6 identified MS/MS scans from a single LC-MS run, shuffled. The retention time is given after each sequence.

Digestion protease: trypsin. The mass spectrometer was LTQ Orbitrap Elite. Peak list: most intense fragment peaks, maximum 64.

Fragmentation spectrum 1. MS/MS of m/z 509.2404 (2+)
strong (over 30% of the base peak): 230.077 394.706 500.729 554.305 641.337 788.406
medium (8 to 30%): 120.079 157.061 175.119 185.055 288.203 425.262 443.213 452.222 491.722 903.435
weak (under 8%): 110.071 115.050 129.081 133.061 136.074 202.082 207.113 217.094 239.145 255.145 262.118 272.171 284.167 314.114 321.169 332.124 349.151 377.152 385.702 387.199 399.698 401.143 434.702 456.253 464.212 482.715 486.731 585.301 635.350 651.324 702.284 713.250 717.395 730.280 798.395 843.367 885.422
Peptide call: NN(deam)FSEHLR (very high, 98%)
Explained peaks: 110.071 is immonium H, 120.079 is immonium F, 175.119 is y1, 202.082 is a2, 230.077 is b2, 288.203 is y2, 321.169 is y5^2+, 349.151 is a3, 385.702 is y6-H2O^2+, 394.706 is y6^2+, 425.262 is y3, 443.213 is y7-H2O^2+, 452.222 is y7^2+, 500.729 is precursor-NH3^2+, 554.305 is y4, 641.337 is y5, 702.284 is a6, 713.250 is b6-NH3, 730.280 is b6, 788.406 is y6, 843.367 is b7, 885.422 is y7-H2O, 903.435 is y7
RT: 47.1 min

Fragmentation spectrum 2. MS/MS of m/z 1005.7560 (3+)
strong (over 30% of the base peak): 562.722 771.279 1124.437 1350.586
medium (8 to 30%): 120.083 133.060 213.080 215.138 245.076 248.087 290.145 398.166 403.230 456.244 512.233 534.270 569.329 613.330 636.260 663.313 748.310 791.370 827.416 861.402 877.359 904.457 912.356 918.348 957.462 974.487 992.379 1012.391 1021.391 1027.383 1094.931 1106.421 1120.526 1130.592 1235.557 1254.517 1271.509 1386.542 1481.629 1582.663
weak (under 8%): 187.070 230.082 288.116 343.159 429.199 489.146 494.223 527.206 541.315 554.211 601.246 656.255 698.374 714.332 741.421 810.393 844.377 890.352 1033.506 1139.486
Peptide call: LIDNIEEFPNADEEDFPDYKDEEDN (very high, 99%)
Explained peaks: 120.083 is immonium F, 133.060 is y1, 187.070 is int(AD), 230.082 is y2-H2O, 245.076 is int(DE), 248.087 is y2, 343.159 is int(IDN), 398.166 is int(PNAD), 456.244 is b4, 489.146 is y4-NH3, 527.206 is int(PNADE), 554.211 is y9-NH3^2+, 562.722 is y9^2+, 569.329 is b5, 636.260 is y10^2+, 656.255 is int(PNADEE), 698.374 is b6, 748.310 is int(PDYKDE), 810.393 is b7-NH3, 827.416 is b7, 912.356 is y7, 957.462 is b8-NH3, 974.487 is b8, 1012.391 is y17-H2O^2+, 1021.391 is y17^2+, 1027.383 is y8, 1094.931 is y18^2+, 1106.421 is y9-H2O, 1124.437 is y9, 1271.509 is y10, 1386.542 is y11
RT: 102.2 min

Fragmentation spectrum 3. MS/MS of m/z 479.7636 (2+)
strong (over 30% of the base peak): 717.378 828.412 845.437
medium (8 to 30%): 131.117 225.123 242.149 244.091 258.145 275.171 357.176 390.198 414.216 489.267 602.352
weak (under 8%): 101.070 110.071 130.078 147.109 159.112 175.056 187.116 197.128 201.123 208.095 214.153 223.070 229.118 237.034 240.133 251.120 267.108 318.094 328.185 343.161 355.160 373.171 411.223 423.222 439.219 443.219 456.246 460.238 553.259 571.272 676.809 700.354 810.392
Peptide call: IQDLVDQK (very high, 99%)
Explained peaks: 101.070 is immonium Q, 201.123 is int(DL-CO), 214.153 is a2, 225.123 is b2-NH3, 229.118 is int(DL), 242.149 is b2, 244.091 is int(QD), 258.145 is y2-NH3, 275.171 is y2, 328.185 is int(DLV), 343.161 is int(VDQ), 357.176 is b3, 373.171 is y3-NH3, 390.198 is y3, 414.216 is y7-H2O^2+, 423.222 is y7^2+, 456.246 is int(QDLV), 489.267 is y4, 602.352 is y5, 700.354 is y6-NH3, 717.378 is y6, 828.412 is y7-NH3, 845.437 is y7
RT: 47.0 min

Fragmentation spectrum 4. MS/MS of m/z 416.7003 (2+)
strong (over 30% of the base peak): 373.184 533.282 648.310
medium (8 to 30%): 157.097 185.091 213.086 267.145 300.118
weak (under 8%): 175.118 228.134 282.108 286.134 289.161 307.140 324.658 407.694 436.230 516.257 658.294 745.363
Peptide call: SPDVMQR (high, 90%)
Explained peaks: 157.097 is a2, 175.118 is y1, 185.091 is b2, 213.086 is int(PD), 267.145 is y4^2+, 282.108 is b3-H2O, 300.118 is b3, 324.658 is y5^2+, 373.184 is y6^2+, 407.694 is precursor-H2O^2+, 516.257 is y4-NH3, 533.282 is y4, 648.310 is y5, 745.363 is y6
RT: 48.1 min

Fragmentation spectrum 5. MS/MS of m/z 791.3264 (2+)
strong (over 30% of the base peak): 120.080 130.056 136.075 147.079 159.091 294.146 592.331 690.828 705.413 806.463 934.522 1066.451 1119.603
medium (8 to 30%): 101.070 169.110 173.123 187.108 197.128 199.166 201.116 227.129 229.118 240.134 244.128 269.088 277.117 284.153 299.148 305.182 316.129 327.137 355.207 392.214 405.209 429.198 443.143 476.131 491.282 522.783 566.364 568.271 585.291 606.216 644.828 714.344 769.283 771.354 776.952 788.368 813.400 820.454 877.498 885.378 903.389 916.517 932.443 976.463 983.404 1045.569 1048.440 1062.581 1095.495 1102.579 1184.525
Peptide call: VEAEDLGVYYC(mmts)FQ (high, 90%)
Explained peaks: 101.070 is immonium Q, 120.080 is immonium F, 136.075 is immonium Y, 147.079 is y1, 229.118 is b2, 277.117 is y2-NH3, 294.146 is y2, 429.198 is b4, 443.143 is y3, 476.131 is int(YYC(mmts)), 606.216 is y4, 714.344 is b7, 769.283 is y5, 813.400 is b8, 976.463 is b9
RT: 134.3 min

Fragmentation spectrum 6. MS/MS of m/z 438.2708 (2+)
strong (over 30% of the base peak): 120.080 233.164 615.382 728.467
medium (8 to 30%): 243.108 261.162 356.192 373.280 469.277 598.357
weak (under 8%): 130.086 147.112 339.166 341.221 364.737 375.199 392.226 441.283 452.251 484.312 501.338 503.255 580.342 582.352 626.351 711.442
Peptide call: FINQLLK (very high, 98%)
Explained peaks: 120.080 is immonium F, 130.086 is y1-NH3, 147.112 is y1, 233.164 is a2, 243.108 is int(NQ), 261.162 is b2, 356.192 is int(INQ), 364.737 is y6^2+, 373.280 is y3, 375.199 is b3, 469.277 is int(INQL), 484.312 is y4-NH3, 501.338 is y4, 503.255 is b4, 598.357 is y5-NH3, 615.382 is y5, 711.442 is y6-NH3, 728.467 is y6
RT: 72.4 min